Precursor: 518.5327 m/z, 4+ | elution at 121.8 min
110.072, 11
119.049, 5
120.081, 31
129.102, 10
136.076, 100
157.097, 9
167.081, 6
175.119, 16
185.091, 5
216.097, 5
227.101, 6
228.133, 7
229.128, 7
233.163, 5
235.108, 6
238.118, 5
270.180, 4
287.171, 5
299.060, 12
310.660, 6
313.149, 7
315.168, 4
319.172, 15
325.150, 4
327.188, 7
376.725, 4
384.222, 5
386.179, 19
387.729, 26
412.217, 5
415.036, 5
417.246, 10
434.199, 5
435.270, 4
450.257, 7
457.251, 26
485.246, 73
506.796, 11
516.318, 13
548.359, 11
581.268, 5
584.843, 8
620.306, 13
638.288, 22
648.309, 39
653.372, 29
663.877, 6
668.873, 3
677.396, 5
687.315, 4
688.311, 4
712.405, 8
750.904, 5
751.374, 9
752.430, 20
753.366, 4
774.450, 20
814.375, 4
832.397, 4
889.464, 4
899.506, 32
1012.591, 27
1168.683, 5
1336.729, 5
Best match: DRNVYPSAGVLFVHVLER
Assignment confidence: 99%
Mods: none
Formula: C94H147N27O26
Precursor error: +0.3 ppm
Share of listed intensity explained: 71%
Bonds covered: 13 of 17
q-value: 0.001
Measured neutral mass: 2070.102 Da
Residues the ladder does not order: D1-N3, G9-V10, L16-E17
Interpreted peaks: 110.07 immonium H, 120.08 immonium F, 129.10 GV-CO internal, 136.08 immonium Y, 157.10 GV internal, 167.08 PS-H2O internal, 175.12 y1, 185.09 PS internal, 216.10 SAG internal, 228.13 AGV internal, 270.18 GVL internal, 313.15 PSAG internal, 315.17 SAGV internal, 327.19 y5^2+, 376.73 y6^2+, 386.18 b3, 412.22 PSAGV internal, 417.25 y3, 450.26 y7^2+, 457.25 a4, 485.25 b4, 506.80 y8^2+, 516.32 y4, 584.84 y10^2+, 648.31 b5, 653.37 y5, 663.88 y12^2+, 712.41 y13^2+, 752.43 y6, 814.38 b7-H2O, 832.40 b7, 899.51 y7, 1012.59 y8, 1168.68 y10

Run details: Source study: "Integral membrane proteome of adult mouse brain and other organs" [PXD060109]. This sample is of Mus musculus origin. Sample details: genotype: wild type; material: bladder; extract: integral membrane fraction (carbonate-extracted); time: adult. Cleavage enzyme: trypsin.